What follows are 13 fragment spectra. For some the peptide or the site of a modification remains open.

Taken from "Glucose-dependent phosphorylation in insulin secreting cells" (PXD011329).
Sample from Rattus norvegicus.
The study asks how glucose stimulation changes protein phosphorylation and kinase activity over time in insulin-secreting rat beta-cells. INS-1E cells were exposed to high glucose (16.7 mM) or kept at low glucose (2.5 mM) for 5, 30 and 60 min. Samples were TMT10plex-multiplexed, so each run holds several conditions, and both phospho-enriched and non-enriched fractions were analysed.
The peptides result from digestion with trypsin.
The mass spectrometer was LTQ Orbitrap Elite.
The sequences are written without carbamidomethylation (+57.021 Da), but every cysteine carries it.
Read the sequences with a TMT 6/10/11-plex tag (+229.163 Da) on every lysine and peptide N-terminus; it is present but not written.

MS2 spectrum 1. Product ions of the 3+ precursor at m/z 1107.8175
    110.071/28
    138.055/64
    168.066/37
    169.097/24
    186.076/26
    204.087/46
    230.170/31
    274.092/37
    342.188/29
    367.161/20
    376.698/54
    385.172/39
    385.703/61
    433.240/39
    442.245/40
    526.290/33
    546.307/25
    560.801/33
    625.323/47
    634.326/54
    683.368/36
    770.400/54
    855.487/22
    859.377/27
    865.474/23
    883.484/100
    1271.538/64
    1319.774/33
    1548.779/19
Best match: TCACHYNCPGDNDIFESLYY(+79.97)RK
How sure: 0.25
Next best: TCACHY(+79.97)NCPGDNDIFESLYYRK (0.20); TCACHYNCPGDNDIFESLY(+79.97)YRK (0.10); TCACHYNCPGDNDIFES(+79.97)LYYRK (0.05); other (0.40)
What each peak is for the first candidate:
- 634.326: y7(2+)
- 625.323: y7-18(2+)
- 560.801: y6-18(2+)
- 526.290: y5(2+)
- 230.170: whole tag
- 110.071: imm. H
- 859.377: b5

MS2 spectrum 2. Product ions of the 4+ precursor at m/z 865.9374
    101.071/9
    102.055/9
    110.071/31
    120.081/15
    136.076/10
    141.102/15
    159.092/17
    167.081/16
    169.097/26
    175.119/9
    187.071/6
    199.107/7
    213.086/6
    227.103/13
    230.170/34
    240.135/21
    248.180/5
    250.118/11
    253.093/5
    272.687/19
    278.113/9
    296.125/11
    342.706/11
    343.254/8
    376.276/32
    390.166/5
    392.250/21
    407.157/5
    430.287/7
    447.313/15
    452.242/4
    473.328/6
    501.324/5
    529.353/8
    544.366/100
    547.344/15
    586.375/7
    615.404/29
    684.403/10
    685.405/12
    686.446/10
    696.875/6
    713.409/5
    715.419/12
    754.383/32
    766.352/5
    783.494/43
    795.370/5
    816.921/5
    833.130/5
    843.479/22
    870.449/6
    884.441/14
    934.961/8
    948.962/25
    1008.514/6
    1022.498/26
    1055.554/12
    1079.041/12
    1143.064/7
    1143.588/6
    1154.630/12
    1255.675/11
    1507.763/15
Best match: LSVGEQPDVTHDPYEFLQS(+79.97)PEPAAPAK
How sure: 0.99
Precursor mass error: +5.8 ppm | Share of listed intensity explained: 78% | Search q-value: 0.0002 | Stretches of unproven order: P7-D8, P13-Y14, S19-E21
What each peak is:
- 544.366: y3
- 783.494: y6
- 230.170: whole tag
- 376.276: y1
- 754.383: b12(2+)
- 110.071: imm. H
- 615.404: y4
- 1022.498: b16(2+)
- 169.097: int(PA)
- 948.962: b15(2+)
- 843.479: b6
- 240.135: int(PAA)
- 392.250: y6(2+)
- 272.687: y3(2+)
- 120.081: imm. F
- 1507.763: b12
- 447.313: y2
- 141.102: int(PA-28)
- 884.441: b14(2+)
- 227.103: int(PE)
- 715.419: b5
- 1055.554: b8
- 1079.041: b17(2+)
- 1154.630: b9
- 1255.675: b10
- 686.446: y5
- 136.076: imm. Y
- 102.055: imm. E
- 101.071: imm. Q
- 343.254: b1
- 529.353: b3
- 1143.064: b18(2+)
- 586.375: b4
- 199.107: int(PE-28)
- 430.287: b2
- 696.875: b11(2+)
- 213.086: int(PD)
- 187.071: int(GE)
- 390.166: int(PYE)
- 253.093: int(HD)

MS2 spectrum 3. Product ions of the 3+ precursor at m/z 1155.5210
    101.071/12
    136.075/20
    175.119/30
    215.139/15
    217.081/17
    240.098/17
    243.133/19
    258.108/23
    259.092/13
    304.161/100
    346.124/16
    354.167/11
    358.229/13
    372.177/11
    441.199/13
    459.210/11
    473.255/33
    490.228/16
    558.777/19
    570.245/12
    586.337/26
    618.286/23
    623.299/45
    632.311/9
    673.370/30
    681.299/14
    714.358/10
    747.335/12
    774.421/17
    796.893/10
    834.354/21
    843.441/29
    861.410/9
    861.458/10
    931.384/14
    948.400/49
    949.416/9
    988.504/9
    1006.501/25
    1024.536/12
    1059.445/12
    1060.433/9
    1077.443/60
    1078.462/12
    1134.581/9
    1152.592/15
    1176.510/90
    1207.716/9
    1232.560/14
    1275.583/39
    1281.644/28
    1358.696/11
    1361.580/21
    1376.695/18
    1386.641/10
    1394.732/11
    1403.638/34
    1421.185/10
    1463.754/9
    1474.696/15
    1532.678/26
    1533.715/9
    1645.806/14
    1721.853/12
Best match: QDLSTS(+79.97)YQELSEELEQVVENSEQADER
How sure: 0.95
Precursor mass error: +1.6 ppm | Share of listed intensity explained: 68% | Stretches of unproven order: S6-E9, L10-L14, S21-E22, A24-D25
What each peak is:
- 304.161: y2
- 1176.510: y10
- 1077.443: y9
- 948.400: y8
- 1275.583: y11
- 1403.638: y12
- 473.255: b2
- 673.370: b4
- 175.119: y1
- 843.441: b6-98
- 586.337: b3
- 1532.678: y13
- 1006.501: b7-98
- 618.286: y5
- 258.108: int(QE)
- 1361.580: b9
- 834.354: y7
- 136.075: imm. Y
- 243.133: int(EL)
- 1376.695: b10-98
- 774.421: b5
- 240.098: int(QE-18)
- 217.081: int(SE)
- 346.124: int(SEE)
- 490.228: y4
- 215.139: int(EL-28)
- 358.229: b1
- 259.092: int(EE)
- 101.071: imm. Q
- 354.167: int(EEL-18)
- 372.177: int(EEL)
- 459.210: int(ELSE)

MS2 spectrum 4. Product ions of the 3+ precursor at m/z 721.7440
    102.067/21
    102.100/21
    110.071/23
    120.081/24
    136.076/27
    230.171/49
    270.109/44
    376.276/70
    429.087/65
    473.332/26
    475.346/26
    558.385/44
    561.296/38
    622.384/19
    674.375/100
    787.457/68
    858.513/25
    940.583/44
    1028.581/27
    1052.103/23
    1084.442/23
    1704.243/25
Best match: EMALLATSLPDGIM(+15.99)VK
How sure: 0.90
Precursor mass error: +0.2 ppm | Share of listed intensity explained: 61% | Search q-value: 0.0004 | Stretches of unproven order: E1-A3, T7-I13
What each peak is:
- 674.375: b4
- 376.276: y1
- 787.457: b5
- 230.171: whole tag
- 270.109: int(PDG)
- 558.385: y3-64
- 561.296: b3
- 1028.581: b8-18
- 475.346: y2
- 858.513: b6
- 622.384: y3

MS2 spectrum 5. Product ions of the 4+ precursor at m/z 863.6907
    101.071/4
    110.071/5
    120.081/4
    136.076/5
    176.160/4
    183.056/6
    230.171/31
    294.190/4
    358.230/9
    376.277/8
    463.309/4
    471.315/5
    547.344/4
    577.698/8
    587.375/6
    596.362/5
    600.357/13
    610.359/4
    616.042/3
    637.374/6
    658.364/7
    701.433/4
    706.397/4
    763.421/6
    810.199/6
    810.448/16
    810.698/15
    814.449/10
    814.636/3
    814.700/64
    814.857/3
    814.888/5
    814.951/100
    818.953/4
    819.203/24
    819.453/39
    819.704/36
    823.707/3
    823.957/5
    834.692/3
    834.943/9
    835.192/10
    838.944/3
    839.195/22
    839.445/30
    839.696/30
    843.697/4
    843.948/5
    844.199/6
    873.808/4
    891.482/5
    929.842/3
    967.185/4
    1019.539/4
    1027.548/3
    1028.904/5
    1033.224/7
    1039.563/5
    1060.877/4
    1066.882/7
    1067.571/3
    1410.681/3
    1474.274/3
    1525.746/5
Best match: QLEYQQFEDDKLS(+79.97)QKS(+79.97)SSSK
How sure: 0.90
Precursor mass error: +5.9 ppm | Share of listed intensity explained: 29% | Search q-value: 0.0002 | Stretches of unproven order: F7-D9, D10-S16
What each peak is:
- 230.171: whole tag
- 839.696: parent-98(4+) M+2
- 839.445: parent-98(4+) M+1
- 839.195: parent-98(4+)
- 600.357: b3
- 358.230: b1
- 376.277: y1
- 637.374: y4
- 763.421: b4
- 471.315: b2
- 596.362: y7-98(2+)
- 891.482: b5
- 136.076: imm. Y
- 706.397: y5-98
- 463.309: y2
- 1019.539: b6
- 120.081: imm. F
- 101.071: imm. Q
- 1410.681: b9

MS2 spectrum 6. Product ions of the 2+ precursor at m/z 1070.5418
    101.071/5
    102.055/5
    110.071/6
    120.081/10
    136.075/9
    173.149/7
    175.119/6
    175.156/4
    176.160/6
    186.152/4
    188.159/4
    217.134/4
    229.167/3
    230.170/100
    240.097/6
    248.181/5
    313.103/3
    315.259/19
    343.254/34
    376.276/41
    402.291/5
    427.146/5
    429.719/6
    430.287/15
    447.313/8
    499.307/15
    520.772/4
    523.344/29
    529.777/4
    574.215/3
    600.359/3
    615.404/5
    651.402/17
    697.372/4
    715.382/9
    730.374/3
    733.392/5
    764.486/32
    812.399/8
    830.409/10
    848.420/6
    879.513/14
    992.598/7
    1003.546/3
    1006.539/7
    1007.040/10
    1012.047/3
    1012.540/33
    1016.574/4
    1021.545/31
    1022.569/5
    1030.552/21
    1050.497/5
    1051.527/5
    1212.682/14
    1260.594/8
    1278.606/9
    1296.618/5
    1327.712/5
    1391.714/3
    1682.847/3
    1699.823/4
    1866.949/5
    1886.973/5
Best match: LSS(+79.97)TDDGYIDLQFK
How sure: 0.80
Next best: LSST(+79.97)DDGYIDLQFK (0.20)
What each peak is for the first candidate:
- 230.170: whole tag
- 376.276: y1
- 343.254: b1
- 764.486: y4
- 1021.545: parent-98(2+)
- 523.344: y2
- 315.259: a1
- 651.402: y3
- 499.307: b3-98
- 430.287: b2
- 1212.682: y8
- 879.513: y5
- 830.409: b6-98
- 120.081: imm. F
- 1278.606: b10-98
- 715.382: b5-98
- 136.075: imm. Y
- 992.598: y6
- 1327.712: y9
- 1050.497: b8-98
- 101.071: imm. Q
- 402.291: a2
- 1699.823: y13-98
- 600.359: b4-98

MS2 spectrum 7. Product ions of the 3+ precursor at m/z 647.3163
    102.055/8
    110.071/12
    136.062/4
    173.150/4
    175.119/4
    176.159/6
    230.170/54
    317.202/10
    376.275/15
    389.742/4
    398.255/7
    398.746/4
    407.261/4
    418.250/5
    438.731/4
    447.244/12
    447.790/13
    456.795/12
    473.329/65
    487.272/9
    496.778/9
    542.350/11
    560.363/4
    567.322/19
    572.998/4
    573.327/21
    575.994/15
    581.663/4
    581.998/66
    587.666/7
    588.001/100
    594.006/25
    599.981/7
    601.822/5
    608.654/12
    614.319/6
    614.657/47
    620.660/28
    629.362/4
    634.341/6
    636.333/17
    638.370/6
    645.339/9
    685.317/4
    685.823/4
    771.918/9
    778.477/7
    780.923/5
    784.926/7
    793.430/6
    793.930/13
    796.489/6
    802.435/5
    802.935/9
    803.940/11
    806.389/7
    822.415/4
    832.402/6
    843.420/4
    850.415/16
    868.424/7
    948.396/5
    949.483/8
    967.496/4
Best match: STS(+79.97)FSEVPRS(+79.97)PK
How sure: 0.95
Precursor mass error: +0.6 ppm | Share of listed intensity explained: 38% | Stretches of unproven order: S3-E6, P8-S10
What each peak is:
- 473.329: y2
- 230.170: whole tag
- 614.657: parent-98(3+)
- 850.415: b6-98
- 376.275: y1
- 447.790: y6-98(2+)
- 447.244: y5(2+)
- 542.350: y3-98
- 317.202: b1
- 487.272: b3-98
- 496.778: y6(2+)
- 102.055: imm. E
- 949.483: b7-98
- 398.255: y5-98(2+)
- 634.341: b4-98
- 601.822: b9-98(2+)
- 948.396: b6
- 418.250: b2
- 685.823: b10-98(2+) M+1
- 685.317: b10-98(2+)
- 629.362: y9-98(2+)
- 438.731: y5-17(2+)

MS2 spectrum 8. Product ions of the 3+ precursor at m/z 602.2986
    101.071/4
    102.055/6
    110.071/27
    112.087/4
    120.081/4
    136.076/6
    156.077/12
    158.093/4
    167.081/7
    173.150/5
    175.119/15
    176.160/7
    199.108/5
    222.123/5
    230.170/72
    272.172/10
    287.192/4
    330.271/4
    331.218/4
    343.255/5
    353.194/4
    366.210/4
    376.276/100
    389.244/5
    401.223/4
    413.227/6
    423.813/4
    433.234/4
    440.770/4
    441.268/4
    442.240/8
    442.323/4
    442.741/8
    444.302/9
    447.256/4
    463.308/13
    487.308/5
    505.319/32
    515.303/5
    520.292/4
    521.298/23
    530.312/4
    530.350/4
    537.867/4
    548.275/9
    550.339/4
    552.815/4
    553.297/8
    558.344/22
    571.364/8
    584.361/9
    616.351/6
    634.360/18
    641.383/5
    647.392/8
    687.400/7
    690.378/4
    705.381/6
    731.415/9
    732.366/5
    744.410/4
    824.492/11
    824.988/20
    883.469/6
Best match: TLNM(+15.99)TTS(+79.97)PEEK
How sure: 0.70
Next best: TLNM(+15.99)TT(+79.97)SPEEK (0.15); TLNM(+15.99)T(+79.97)TSPEEK (0.10)
What each peak is for the first candidate:
- 376.276: y1
- 230.170: whole tag
- 505.319: y2
- 558.344: b3
- 634.360: y3
- 731.415: y4
- 444.302: b2
- 705.381: b4
- 102.055: imm. E
- 616.351: y3-18
- 641.383: b4-64
- 487.308: y2-18
- 530.350: a3
- 331.218: b1
- 366.210: y4(2+)

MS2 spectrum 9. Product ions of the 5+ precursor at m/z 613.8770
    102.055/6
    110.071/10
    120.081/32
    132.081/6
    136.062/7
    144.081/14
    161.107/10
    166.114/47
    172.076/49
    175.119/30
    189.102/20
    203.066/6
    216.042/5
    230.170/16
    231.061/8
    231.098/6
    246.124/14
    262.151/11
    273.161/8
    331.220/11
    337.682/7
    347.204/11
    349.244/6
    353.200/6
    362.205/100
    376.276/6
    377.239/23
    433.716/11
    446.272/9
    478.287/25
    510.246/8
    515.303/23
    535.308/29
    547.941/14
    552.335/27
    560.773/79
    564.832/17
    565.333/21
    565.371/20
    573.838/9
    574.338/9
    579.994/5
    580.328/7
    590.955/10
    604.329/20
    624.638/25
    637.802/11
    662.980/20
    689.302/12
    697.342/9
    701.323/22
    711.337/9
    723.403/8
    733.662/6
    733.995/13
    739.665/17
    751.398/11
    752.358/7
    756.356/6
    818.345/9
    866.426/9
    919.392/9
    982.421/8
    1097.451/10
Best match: FTGS(+79.97)FDDDTELHRDPYGEEVDRR
How sure: 0.98
Precursor mass error: +2.7 ppm | Share of listed intensity explained: 49% | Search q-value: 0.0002 | Stretches of unproven order: S4-F5, H12-D14, P15-E18, V20-D21
What each peak is:
- 560.773: y9(2+)
- 166.114: y2(2+)
- 120.081: imm. F
- 175.119: y1
- 535.308: b3
- 478.287: b2
- 624.638: y15(3+)
- 377.239: b1
- 701.323: y17(3+)
- 662.980: y16(3+)
- 604.329: b4-98
- 739.665: y18(3+)
- 230.170: whole tag
- 547.941: y13(3+)
- 751.398: b5-98
- 331.220: y2
- 110.071: imm. H
- 590.955: y14(3+)
- 866.426: b6-98
- 273.161: y4(2+)
- 510.246: y12(3+)
- 231.061: int(DD)
- 337.682: y5(2+)
- 102.055: imm. E
- 756.356: y12-17(2+)
- 203.066: int(DD-28)
- 231.098: int(TE)
- 349.244: a1

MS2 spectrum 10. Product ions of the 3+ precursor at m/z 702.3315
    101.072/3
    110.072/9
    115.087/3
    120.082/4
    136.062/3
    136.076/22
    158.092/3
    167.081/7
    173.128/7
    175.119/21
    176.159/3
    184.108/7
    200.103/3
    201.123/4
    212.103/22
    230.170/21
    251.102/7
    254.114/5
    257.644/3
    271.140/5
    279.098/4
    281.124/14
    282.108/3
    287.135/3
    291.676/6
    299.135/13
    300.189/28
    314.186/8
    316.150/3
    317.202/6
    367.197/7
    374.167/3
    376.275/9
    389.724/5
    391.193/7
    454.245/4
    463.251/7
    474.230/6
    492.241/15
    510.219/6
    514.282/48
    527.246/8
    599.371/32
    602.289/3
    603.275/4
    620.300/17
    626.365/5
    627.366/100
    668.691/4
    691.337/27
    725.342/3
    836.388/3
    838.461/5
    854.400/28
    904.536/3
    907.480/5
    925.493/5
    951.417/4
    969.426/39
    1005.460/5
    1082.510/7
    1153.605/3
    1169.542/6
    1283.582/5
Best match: SQS(+79.97)LPNSLDYAQTSER
How sure: 0.98
Precursor mass error: +2.4 ppm | Share of listed intensity explained: 75% | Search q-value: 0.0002 | Stretches of unproven order: Q2-L4, S14-E15
What each peak is:
- 627.366: b4-98
- 514.282: b3-98
- 969.426: y8
- 854.400: y7
- 691.337: y6
- 212.103: int(PN)
- 136.076: imm. Y
- 230.170: whole tag
- 175.119: y1
- 620.300: y5
- 492.241: y4
- 281.124: int(PNS-18)
- 299.135: int(PNS)
- 527.246: int(PNSLD)
- 391.193: y3
- 173.128: int(SL-28)
- 251.102: int(DY-28)
- 184.108: int(PN-28)
- 1082.510: y9
- 1169.542: y10
- 317.202: b1
- 474.230: y4-18
- 838.461: b6-98
- 1283.582: y11
- 925.493: b7-98
- 1005.460: b7-18
- 951.417: y8-18
- 603.275: y5-17
- 279.098: int(DY)
- 201.123: int(SL)
- 1153.605: b9-98
- 101.072: imm. Q
- 725.342: b4
- 836.388: y7-18
- 602.289: y5-18
- 374.167: y3-17
- 287.135: y2-17
- 200.103: int(AQ)
- 158.092: y1-17
- 316.150: int(SLD)

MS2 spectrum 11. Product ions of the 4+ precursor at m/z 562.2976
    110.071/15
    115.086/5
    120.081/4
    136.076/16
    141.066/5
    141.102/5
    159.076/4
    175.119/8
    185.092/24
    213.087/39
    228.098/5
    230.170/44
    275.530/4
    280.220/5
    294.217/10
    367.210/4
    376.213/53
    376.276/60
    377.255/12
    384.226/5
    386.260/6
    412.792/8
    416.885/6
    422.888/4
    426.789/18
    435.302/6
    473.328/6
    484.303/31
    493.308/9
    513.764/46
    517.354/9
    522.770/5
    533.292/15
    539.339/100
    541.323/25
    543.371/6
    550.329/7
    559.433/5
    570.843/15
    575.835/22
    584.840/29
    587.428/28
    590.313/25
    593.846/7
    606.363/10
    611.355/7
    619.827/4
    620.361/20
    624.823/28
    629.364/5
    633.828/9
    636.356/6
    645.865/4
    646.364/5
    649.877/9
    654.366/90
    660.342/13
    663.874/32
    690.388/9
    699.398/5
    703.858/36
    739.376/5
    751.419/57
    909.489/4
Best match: KPS(+79.97)VDNSASAPDYK
How sure: 0.99
Precursor mass error: +0.6 ppm | Share of listed intensity explained: 76% | Stretches of unproven order: P2-D5, S9-A10
What each peak is:
- 539.339: y2
- 654.366: y3
- 376.276: y1
- 751.419: y4
- 376.213: y4(2+)
- 230.170: whole tag
- 213.087: int(PD)
- 703.858: b9-18(2+)
- 663.874: b9-98(2+)
- 484.303: b5-98(2+)
- 584.840: b7-98(2+)
- 587.428: b1
- 624.823: b7-18(2+)
- 590.313: b6(2+)
- 541.323: b6-98(2+)
- 185.092: int(PD-28)
- 620.361: b8-98(2+)
- 426.789: b4-98(2+)
- 136.076: imm. Y
- 533.292: b5(2+)
- 660.342: b8-18(2+)
- 377.255: b3-98(2+)
- 294.217: b1(2+)
- 633.828: b7(2+)
- 636.356: y3-18
- 559.433: a1
- 699.398: b10-98(2+)
- 739.376: b10-18(2+)
- 141.066: int(SA-18)
- 159.076: int(SA)
- 367.210: y4-18(2+)
- 909.489: y6

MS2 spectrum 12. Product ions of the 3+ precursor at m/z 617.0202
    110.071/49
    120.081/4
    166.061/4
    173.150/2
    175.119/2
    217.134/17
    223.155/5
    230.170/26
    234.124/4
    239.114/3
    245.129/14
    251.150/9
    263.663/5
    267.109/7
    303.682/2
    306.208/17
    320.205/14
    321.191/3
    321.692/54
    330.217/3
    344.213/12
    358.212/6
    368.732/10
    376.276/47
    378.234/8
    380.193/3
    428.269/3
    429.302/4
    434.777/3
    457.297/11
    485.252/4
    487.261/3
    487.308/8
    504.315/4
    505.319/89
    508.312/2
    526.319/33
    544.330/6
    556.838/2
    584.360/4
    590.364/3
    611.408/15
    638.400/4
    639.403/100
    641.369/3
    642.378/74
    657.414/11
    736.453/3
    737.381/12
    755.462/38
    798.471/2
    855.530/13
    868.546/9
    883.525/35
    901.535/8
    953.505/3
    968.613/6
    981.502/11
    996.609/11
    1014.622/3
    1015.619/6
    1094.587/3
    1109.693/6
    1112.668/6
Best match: NLS(+79.97)LPFILHEK
How sure: 0.99
Precursor mass error: +3.9 ppm | Share of listed intensity explained: 83% | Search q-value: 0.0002 | Stretches of unproven order: S3-L4
What each peak is:
- 639.403: b4-98
- 505.319: y2
- 642.378: y3
- 321.692: y3(2+)
- 110.071: imm. H
- 376.276: y1
- 755.462: y4
- 883.525: b6-98
- 526.319: b3-98
- 230.170: whole tag
- 217.134: int(PF-28)
- 245.129: int(PF)
- 344.213: b1
- 737.381: b4
- 457.297: b2
- 981.502: b6
- 996.609: b7-98
- 251.150: int(LH)
- 868.546: y5
- 378.234: y4(2+)
- 487.308: y2-18
- 267.109: int(HE)
- 1112.668: y7
- 1109.693: b8-98
- 1015.619: y6
- 358.212: int(LPF)
- 223.155: int(LH-28)
- 429.302: a2
- 584.360: parent-98(3+)
- 120.081: imm. F
- 736.453: b5-98
- 239.114: int(HE-28)
- 953.505: a6
- 1094.587: b7
- 434.777: y5(2+)
- 380.193: int(LHE)
- 556.838: y7(2+)
- 508.312: y6(2+)

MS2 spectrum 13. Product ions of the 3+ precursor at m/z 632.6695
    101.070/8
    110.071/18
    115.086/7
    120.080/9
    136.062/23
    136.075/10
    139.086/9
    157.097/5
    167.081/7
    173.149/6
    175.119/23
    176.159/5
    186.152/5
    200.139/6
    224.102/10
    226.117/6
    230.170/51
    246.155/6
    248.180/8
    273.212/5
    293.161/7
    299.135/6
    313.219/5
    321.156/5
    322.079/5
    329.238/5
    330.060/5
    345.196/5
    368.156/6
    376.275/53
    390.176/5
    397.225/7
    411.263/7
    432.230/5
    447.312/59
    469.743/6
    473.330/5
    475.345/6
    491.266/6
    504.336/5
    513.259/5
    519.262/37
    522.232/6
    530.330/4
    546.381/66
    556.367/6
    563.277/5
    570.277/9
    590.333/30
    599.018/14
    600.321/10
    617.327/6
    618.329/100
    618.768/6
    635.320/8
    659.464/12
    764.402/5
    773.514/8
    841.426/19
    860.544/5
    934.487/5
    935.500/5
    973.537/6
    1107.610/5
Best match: DSSVPGS(+79.97)PSNIVAK
How sure: 0.99
Precursor mass error: +3.1 ppm | Share of listed intensity explained: 58% | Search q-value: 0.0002 | Stretches of unproven order: P5-P8
What each peak is:
- 618.329: b4
- 546.381: y3
- 447.312: y2
- 376.275: y1
- 230.170: whole tag
- 519.262: b3
- 590.333: a4
- 841.426: b7-98
- 659.464: y4
- 600.321: b4-18
- 773.514: y5
- 491.266: a3
- 299.135: int(PSN)
- 860.544: y6
- 345.196: b1
- 432.230: b2
- 322.079: int(PGS(+79.97))